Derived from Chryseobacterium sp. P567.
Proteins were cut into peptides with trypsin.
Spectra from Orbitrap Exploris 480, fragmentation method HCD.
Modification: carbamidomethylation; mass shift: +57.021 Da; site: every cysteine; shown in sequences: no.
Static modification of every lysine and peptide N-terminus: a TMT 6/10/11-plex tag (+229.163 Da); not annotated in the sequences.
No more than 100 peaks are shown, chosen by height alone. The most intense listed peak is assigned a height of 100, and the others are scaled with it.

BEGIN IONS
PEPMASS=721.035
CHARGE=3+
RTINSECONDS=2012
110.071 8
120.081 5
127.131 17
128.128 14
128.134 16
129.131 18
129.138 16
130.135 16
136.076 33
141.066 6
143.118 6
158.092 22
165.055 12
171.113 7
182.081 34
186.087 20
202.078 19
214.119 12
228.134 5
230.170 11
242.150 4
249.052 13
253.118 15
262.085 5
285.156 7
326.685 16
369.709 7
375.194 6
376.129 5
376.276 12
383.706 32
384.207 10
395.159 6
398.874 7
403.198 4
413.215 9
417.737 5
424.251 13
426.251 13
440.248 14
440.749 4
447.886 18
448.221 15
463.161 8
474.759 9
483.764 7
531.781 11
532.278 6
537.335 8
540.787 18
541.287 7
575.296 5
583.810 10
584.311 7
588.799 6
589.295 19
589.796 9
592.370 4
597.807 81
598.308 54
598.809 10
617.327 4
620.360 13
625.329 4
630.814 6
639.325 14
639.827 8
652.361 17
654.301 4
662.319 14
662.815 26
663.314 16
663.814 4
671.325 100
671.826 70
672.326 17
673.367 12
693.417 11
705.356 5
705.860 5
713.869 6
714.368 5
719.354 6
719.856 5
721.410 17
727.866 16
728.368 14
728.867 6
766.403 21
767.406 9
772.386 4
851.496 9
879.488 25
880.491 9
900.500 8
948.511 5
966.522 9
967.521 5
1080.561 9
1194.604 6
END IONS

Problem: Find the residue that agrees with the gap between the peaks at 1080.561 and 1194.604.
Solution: The spacing of 114.043 matches asparagine (N), whose residue mass is 114.043.

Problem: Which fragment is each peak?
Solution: imm. H at 110.071; tag reporter at 127.131; tag reporter at 128.128; tag reporter at 128.134; tag reporter at 129.131; tag reporter at 129.138; tag reporter at 130.135; imm. Y at 136.076; internal-IG-CO at 143.118; internal-NA-CO at 158.092; internal-IG at 171.113; y1 at 182.081; internal-NA at 186.087; internal-VN at 214.119; internal-NI at 228.134; whole tag at 230.170; internal-IGA at 242.150; y2 at 253.118; internal-NM[+15.9949] at 262.085; internal-AVN at 285.156; b4^2+ at 326.685; b5-NH3^2+ at 375.194; internal-NNM[+15.9949] at 376.129; b5^2+ at 383.706; b5^2+ isotope at 384.207; b2 at 424.251; b6^2+ at 440.248; b6^2+ isotope at 440.749; y4-H2O at 448.221; internal-SNNM[+15.9949] at 463.161; b7-H2O^2+ at 474.759; b7^2+ at 483.764; b8-H2O^2+ at 531.781; b8-H2O^2+ isotope at 532.278; b3 at 537.335; b8^2+ at 540.787; b8^2+ isotope at 541.287; b9-H2O^2+ at 588.799; b9-NH3^2+ at 589.295; b9-NH3^2+ isotope at 589.796; b9^2+ at 597.807; b9^2+ isotope at 598.308; b9^2+ 2nd isotope at 598.809; b4 at 652.361; b10-H2O^2+ at 662.319; b10-NH3^2+ at 662.815; b10-NH3^2+ isotope at 663.314; b10-NH3^2+ 2nd isotope at 663.814; b10^2+ at 671.325; b10^2+ isotope at 671.826; b10^2+ 2nd isotope at 672.326; b11-NH3^2+ at 719.354; b11-NH3^2+ isotope at 719.856; b11^2+ at 727.866; b11^2+ isotope at 728.368; b11^2+ 2nd isotope at 728.867; b5 at 766.403; b5 isotope at 767.406; a6 at 851.496; b6 at 879.488; b6 isotope at 880.491; b7-H2O at 948.511; b7 at 966.522; b7 isotope at 967.521; b8 at 1080.561; b9 at 1194.604

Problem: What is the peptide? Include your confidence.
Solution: GHLDNISNNM[+15.9949]LIGAVNAY
ID confidence: very strong
Runners-up: none found

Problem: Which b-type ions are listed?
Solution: b2, b3, b4, b5, b6, b7, b8, b9, b10 and b11.